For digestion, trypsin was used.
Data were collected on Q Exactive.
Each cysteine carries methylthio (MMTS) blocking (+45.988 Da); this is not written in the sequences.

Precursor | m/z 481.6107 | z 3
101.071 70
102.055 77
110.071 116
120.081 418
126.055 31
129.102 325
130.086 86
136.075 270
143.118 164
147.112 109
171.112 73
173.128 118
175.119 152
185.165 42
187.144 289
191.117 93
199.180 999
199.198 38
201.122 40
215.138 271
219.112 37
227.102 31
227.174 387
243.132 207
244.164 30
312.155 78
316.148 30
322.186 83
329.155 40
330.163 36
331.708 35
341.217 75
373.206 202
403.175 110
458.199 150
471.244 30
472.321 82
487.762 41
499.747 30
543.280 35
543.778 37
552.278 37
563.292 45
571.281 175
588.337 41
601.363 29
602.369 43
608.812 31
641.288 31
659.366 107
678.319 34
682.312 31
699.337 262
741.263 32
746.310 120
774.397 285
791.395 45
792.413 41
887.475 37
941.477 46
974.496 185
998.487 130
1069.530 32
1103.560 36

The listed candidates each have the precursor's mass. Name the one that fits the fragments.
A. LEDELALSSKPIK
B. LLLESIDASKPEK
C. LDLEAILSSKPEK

B, namely LLLESIDASKPEK. The number of matched b and y ions is 3 for A, 11 for B and 4 for C.

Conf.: 0.90
Peaks accounted for: y1 (147.112), y3 (373.206), y5 (588.337), y6 (659.366), y7 (774.397), y8 (887.475), y9 (974.496), y9^2 (487.762), y10 (1103.560), y10^2 (552.278), b2 (227.174), y1-H2O (129.102), y1-NH3 (130.086), y10-H2O^2 (543.280), y10-NH3^2 (543.778), a2 (199.180), internal LES-H2O (312.155), internal SID (316.148), internal LES (330.163), imm. E (102.055)